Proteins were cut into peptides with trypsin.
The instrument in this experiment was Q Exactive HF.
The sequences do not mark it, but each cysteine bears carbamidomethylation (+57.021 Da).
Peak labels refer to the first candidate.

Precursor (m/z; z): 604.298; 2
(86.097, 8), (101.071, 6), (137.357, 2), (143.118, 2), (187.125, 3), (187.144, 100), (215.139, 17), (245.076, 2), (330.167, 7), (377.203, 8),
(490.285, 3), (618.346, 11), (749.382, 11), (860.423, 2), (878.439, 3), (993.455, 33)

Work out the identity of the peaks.
377.20 → y3
490.29 → y4
618.35 → y6
749.38 → y7
878.44 → y8
993.46 → y9
215.14 → b2
330.17 → b3
860.42 → y8-18
187.14 → a2
245.08 → DE internal
86.10 → immonium L/I

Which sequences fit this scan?
TLDEMGALTEK
Reliability: 0.99

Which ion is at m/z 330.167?
m/z 330.167 is due to b3, that is, the first 3 residues (TLD), charge 1+.

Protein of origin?
Extracellular solute-binding protein (PWF71_13310, A0AAJ5V9D1, Microbacterium maritypicum), residues 175 to 185 (not unique: other genes encoding it, 1).

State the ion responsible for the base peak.
m/z 187.144, ion a2, the first 2 residues (TL), charge 1+, minus CO.